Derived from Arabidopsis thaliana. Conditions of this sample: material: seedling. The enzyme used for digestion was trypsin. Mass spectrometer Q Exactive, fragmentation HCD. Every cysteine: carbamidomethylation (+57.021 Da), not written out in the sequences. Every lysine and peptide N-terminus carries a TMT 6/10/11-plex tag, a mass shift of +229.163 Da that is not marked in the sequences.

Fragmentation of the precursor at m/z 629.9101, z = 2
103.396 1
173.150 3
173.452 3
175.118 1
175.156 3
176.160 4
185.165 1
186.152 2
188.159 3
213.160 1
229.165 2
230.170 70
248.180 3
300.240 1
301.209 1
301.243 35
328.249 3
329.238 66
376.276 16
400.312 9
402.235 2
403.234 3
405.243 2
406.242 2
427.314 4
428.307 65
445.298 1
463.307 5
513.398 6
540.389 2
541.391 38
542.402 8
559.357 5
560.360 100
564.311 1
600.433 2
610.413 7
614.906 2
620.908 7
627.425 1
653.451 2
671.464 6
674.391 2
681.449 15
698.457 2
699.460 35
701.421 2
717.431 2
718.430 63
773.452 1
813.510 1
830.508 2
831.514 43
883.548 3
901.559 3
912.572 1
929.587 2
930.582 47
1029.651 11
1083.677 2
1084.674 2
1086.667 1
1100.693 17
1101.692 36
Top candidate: VVISAPSK
Certainty: high
PTMs: only the fixed ones
Error: -0.5 ppm
Intensity explained: 81%
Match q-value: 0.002
Precursor neutral mass: 1257.806 Da
Residues the ladder does not order: S4-A5
Ions assigned: 185.165: internal-VI-CO | 213.160: internal-VI | 230.170: intact tag | 301.243: a1+ | 329.238: b1+ | 376.276: y1+ | 400.312: a2+ | 428.307: b2+ | 445.298: y2-H2O+ | 463.307: y2+ | 513.398: a3+ | 541.391: b3+ | 560.360: y3+ | 610.413: b4-H2O+ | 620.908: precursor-H2O++ | 671.464: a5+ | 681.449: b5-H2O+ | 699.460: b5+ | 718.430: y5+ | 813.510: y6-H2O+ | 831.514: y6+ | 883.548: b7+ | 912.572: y7-H2O+ | 930.582: y7+